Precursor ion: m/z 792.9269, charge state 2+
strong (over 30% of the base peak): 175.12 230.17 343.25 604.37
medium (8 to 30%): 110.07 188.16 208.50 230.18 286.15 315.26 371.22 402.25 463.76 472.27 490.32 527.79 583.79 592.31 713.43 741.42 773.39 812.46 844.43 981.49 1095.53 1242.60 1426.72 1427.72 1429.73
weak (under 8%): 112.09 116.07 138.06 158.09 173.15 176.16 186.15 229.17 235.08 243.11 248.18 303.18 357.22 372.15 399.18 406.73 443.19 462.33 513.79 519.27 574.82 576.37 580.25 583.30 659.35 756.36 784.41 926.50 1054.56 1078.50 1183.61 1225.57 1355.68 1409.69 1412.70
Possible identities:
#1 (tmt)-LFNHANQEVQR (firm, 99%)
PTMs: a TMT 6/10/11-plex tag on the N-terminus
Precursor error: +1.3 ppm
Cleavages seen: 10 of 10
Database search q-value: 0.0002
Source protein: Plakophilin-3 (PKP3, Q9Y446)
Taxon: Homo sapiens
Observed mass: 1583.839 Da
What each peak is: y1 175.12, y2 303.18, y3 402.25, y5 659.35, y6 773.39, y7 844.43, y8 981.49, y9 1095.53, y10 1242.60, b1 343.25, b2 490.32, b3 604.37, b4 741.42, b5 812.46, b5 2+ 406.73, b6 926.50, b6 2+ 463.76, b7 1054.56, b7 2+ 527.79, b8 1183.61, b8 2+ 592.31, y1-NH3 158.09, y2-NH3 286.15, y6-NH3 756.36, y9-NH3 1078.50, y10-NH3 1225.57, b7-NH3 2+ 519.27, b8-H2O 2+ 583.30, b8-NH3 2+ 583.79, a1 315.26, a2 462.33, a3 576.37, a4 713.43, parent-NH3 2+ 784.41, int NQ 243.11, int NQE 372.15, int FNH 399.18, int ANQE 443.19, H immonium 110.07, R-NH3 immonium 112.09, cleaved tag 230.17

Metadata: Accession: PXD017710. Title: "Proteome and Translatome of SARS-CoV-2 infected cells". The sample was sourced from Homo sapiens. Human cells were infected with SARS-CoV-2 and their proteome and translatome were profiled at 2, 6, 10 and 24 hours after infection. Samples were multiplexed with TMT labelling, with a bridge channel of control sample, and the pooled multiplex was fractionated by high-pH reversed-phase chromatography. Sample conditions: run type: fraction series; material: cells; fraction: 5. The protein sample was treated with trypsin for digestion. MS/MS on Q Exactive HF, fragmentation by HCD.